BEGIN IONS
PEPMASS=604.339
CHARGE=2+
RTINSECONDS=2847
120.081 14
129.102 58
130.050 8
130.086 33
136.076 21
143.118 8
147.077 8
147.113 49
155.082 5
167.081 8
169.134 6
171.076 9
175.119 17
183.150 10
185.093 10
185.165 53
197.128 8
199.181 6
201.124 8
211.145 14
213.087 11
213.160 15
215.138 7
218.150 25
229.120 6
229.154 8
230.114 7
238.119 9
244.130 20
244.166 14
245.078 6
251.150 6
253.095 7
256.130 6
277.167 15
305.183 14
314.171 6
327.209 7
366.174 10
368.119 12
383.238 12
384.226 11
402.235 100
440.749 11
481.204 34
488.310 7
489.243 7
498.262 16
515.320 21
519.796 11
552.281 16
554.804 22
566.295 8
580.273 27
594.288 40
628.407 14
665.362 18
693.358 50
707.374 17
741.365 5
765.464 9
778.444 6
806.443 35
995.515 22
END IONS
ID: VLDDHLIPSAK
Match confidence: near certain, 99%
Lower-ranked matches: n/a
Elemental formula: C54H90N14O17
Monoisotopic mass: 1206.6608 Da
Bond coverage: 10 of 10
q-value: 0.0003
Neutral mass: 1206.663 Da
Order taken from the database: none
Identified fragments: 147.113: y1 | 218.150: y2 | 305.183: y3 | 402.235: y4 | 515.320: y5 | 628.407: y6 | 765.464: y7 | 383.238: y7^2 | 440.749: y8^2 | 995.515: y9 | 498.262: y9^2 | 554.804: y10^2 | 213.160: b2 | 580.273: b5 | 693.358: b6 | 806.443: b7 | 129.102: y1-H2O | 130.086: y1-NH3 | 201.124: y2-NH3 | 384.226: y4-H2O | 185.165: a2 | 552.281: a5 | 665.362: a6 | 778.444: a7 | 167.081: int(PS-H2O) | 183.150: int(IP-CO) | 185.093: int(PS) | 211.145: int(IP) | 229.120: int(LD) | 238.119: int(PSA-H2O) | 251.150: int(HL) | 253.095: int(DH) | 256.130: int(PSA) | 368.119: int(DDH) | 481.204: int(LDDH)

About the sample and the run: Species sampled: Sporothrix sp. The proteins underwent trypsin digestion. Run on Orbitrap Exploris 480, fragmented with HCD.